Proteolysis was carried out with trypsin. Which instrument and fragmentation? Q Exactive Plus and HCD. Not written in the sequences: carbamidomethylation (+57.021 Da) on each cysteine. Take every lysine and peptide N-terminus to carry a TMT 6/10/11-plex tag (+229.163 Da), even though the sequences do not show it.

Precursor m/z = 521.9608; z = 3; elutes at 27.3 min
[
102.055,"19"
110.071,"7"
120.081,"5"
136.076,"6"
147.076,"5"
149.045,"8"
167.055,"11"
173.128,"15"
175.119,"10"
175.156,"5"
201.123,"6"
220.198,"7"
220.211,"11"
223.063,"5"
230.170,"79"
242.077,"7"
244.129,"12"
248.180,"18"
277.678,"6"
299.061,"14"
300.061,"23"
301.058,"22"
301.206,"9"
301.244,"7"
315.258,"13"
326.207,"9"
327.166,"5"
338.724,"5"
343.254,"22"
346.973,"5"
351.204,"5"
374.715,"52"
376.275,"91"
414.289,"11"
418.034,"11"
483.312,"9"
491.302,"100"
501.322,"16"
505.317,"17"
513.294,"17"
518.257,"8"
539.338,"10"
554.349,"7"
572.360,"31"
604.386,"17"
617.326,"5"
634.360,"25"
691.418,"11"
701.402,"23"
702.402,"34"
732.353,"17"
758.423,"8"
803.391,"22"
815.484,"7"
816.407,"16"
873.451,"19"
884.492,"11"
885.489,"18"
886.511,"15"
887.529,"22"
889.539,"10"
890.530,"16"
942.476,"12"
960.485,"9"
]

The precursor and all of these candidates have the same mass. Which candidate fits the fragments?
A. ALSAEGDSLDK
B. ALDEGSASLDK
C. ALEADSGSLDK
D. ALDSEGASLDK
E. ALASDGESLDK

A fits best. Matched b and y ions: 12 for A, 8 for B, 8 for C, 8 for D and 9 for E.

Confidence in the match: 99%
Fragment assignments:
102.055 imm. E
230.170 intact tag
301.206 b1
376.275 y1
414.289 b2
483.312 b3-H2O
491.302 y2
501.322 b3
554.349 b4-H2O
572.360 b4
604.386 y3
691.418 y4
701.402 b5
758.423 b6
873.451 b7
942.476 b8-H2O
960.485 b8